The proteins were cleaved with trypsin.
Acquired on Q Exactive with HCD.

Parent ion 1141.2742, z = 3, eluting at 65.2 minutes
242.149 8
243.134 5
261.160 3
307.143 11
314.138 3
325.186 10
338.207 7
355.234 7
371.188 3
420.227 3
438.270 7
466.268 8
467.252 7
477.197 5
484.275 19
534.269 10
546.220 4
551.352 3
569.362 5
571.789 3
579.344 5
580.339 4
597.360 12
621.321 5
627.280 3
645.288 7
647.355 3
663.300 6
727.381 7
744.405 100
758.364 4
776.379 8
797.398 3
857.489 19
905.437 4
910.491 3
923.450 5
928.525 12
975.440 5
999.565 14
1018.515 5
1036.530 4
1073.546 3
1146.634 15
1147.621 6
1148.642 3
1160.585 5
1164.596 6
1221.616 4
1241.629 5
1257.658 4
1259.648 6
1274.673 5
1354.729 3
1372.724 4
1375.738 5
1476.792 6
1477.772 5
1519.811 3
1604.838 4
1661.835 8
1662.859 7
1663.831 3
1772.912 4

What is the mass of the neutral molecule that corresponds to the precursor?
It is 3420.801 Da, since (m/z − 1.00728) × 3 gives that value.

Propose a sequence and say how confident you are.
- QLLEIPSEYSVLFLQGGATTQFAALPLNLC[Carbamidomethyl]K (prob. 99%)

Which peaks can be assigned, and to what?
307.143 y2, 420.227 y3, 534.269 y4, 647.355 y5, 744.405 y6, 857.489 y7, 928.525 y8, 999.565 y9, 1146.634 y10, 1274.673 y11, 1375.738 y12, 1476.792 y13, 1604.838 y15, 242.149 b2, 355.234 b3, 484.275 b4, 597.360 b5, 910.491 b8, 1073.546 b9, 1160.585 b10, 1259.648 b11, 1372.724 b12, 1519.811 b13, 727.381 y6-NH3, 1257.658 y11-NH3, 1772.912 y17-NH3, 338.207 b3-NH3, 466.268 b4-H2O, 467.252 b4-NH3, 579.344 b5-H2O, 580.339 b5-NH3, 1241.629 b11-H2O, 1354.729 b12-H2O, 569.362 a5, 243.134 int. LE, 261.160 int. LF, 325.186 int. PLN, 438.270 int. LPLN, 477.197 int. PSEY, 663.300 int. PSEYSV

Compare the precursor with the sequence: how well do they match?
The calculated value is m/z 1141.2740, and the resulting error is +0.1 ppm.

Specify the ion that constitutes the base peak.
m/z: 744.405 | Ion: y6 | Description: the last 6 residues (PLNLCK), charge 1+